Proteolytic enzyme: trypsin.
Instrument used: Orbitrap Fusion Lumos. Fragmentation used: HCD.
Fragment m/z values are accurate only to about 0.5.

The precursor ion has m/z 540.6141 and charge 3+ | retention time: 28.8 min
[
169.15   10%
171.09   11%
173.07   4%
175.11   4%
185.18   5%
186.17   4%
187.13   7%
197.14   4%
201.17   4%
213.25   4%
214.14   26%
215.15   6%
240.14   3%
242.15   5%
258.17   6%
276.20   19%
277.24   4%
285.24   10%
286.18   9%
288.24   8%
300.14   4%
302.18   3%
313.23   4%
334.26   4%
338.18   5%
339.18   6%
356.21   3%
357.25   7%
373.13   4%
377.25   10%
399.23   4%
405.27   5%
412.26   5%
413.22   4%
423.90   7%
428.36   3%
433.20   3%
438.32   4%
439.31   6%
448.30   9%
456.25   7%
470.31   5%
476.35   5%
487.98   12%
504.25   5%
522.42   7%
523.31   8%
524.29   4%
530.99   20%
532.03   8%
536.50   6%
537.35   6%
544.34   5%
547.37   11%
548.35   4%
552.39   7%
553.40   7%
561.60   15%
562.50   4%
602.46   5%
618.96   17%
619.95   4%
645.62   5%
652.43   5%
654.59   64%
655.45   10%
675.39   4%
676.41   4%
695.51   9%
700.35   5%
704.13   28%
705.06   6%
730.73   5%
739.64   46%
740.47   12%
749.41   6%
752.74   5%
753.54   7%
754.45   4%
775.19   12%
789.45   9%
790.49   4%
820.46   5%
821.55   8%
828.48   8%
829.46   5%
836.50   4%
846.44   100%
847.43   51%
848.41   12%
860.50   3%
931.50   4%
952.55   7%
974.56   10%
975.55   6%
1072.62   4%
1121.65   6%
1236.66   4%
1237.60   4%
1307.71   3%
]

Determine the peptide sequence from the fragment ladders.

The 3+ precursor at m/z 540.6141 corresponds to a neutral mass of 1618.820 Da.

y series, read from the C-terminus, starting from water plus a proton (19.018):
y2 276.20: +257.18 = a mass that would fit A + W, or C(+57.02) + P, or E + K/Q, or R + T
y3 377.25: +101.05 = T
y4 448.30: +71.05 = A
y5 547.37: +99.07 = V
y7 749.41: +202.04 = a mass that would fit A + M, or D + S, or T + T
y8 846.44: +97.03 = P
y9 974.56: +128.12 = K/Q
y10 1121.65: +147.09 = F
y11 1236.66: +115.01 = D
y12 1307.71: +71.05 = A
Whole peptide (MH+) minus the last y ion: 312.12 = maybe R + R

For the b series, read from the N-terminus and start from a proton (1.007):
b? 214.14: +213.13 = a mass that would fit G + R, or N + V
b? 313.23: +99.09 = V

These singly charged ions give only part of the sequence: (213.13 Da)VADF(K/Q)P(202.04 Da)VAT(257.18 Da).

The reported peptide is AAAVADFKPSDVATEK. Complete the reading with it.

- AAA: calculated 213.111, observed 213.13
- SD: calculated 202.059, observed 202.04
- EK: calculated 257.138, observed 257.18
The whole peptide comes to 1618.820 Da, against 1618.820 measured.

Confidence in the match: confident, 99%
Peak labels: b3 (214.14) | y2-H2O (258.17) | y2 (276.20) | a4 (285.24) | b4 (313.23) | y3 (377.25) | y8 2+ (423.90) | y4 (448.30) | y9 2+ (487.98) | y5 (547.37) | y5 iso1 (548.35) | y10 2+ (561.60) | y11 2+ (618.96) | y12 2+ (654.59) | y13 2+ (704.13) | y14 2+ (739.64) | y7 (749.41) | y15 2+ (775.19) | y8-H2O (828.48) | y8 (846.44) | y8 iso1 (847.43) | y9 (974.56) | y9 iso1 (975.55) | y10 (1121.65) | y11 (1236.66) | y11 iso1 (1237.60) | y12 (1307.71)